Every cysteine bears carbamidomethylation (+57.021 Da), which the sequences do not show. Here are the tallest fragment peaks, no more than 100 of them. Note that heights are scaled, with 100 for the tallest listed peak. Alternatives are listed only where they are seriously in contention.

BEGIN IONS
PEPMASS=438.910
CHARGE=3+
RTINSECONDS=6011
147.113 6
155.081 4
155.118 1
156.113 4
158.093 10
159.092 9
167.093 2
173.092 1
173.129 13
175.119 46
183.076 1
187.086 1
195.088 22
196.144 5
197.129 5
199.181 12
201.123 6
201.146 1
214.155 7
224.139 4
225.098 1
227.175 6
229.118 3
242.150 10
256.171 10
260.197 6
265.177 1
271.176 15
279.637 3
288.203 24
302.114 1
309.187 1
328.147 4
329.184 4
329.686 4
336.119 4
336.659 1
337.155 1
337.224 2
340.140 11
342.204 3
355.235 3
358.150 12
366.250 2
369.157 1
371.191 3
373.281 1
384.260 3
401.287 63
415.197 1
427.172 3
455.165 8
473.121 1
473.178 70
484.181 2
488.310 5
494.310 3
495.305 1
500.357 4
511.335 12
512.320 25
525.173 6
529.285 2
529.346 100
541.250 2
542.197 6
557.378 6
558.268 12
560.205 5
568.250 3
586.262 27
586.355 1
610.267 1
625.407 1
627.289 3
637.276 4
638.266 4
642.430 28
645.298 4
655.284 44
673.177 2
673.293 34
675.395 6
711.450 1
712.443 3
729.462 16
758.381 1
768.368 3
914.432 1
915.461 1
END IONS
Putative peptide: HGYDISIQILR - confident, 99%
Chemical formula: C59H95N17O17 | Bond coverage: 9 of 10 | Source protein: ATP-dependent zinc metalloprotease FtsH 1 (ftsH1, Q6MLS7) | Taxon: Bdellovibrio bacteriovorus | Precursor neutral mass: 1313.708 Da | Order not fixed by the main ion series: H1-G2
Peak annotations:
158.093 → y(1)-NH3+
167.093 → a(2)+
173.129 → int(IS-CO)
175.119 → y(1)+
195.088 → b(2)+
199.181 → int(IL-CO)
201.123 → int(IS)
201.146 → y(3)++
214.155 → int(IQ-CO)
227.175 → int(IL)
229.118 → int(DI)
242.150 → int(IQ)
265.177 → y(4)++
271.176 → y(2)-NH3+
288.203 → y(2)+
328.147 → b(6)-H2O++
329.184 → int(SIQ)
336.119 → int(GYD)
337.155 → b(6)++
340.140 → b(3)-H2O+
355.235 → int(IQI)
358.150 → b(3)+
384.260 → y(3)-NH3+
401.287 → y(3)+
455.165 → b(4)-H2O+
473.178 → b(4)+
511.335 → y(4)-H2O+
512.320 → y(4)-NH3+
529.346 → y(4)+
558.268 → a(5)+
568.250 → b(5)-H2O+
586.262 → b(5)+
625.407 → y(5)-NH3+
642.430 → y(5)+
645.298 → a(6)+
655.284 → b(6)-H2O+
673.293 → b(6)+
711.450 → y(6)-H2O+
729.462 → y(6)+
768.368 → b(7)-H2O+
914.432 → b(8)+

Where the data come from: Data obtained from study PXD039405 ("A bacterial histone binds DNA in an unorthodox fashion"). Sample details: organism: Bdellovibrio bacteriovorus; material: cells; extract: whole cell extract; method: Q Exactive, HCD, 120 min gradient. The protein sample was treated with trypsin for digestion. The fragmentation method was HCD.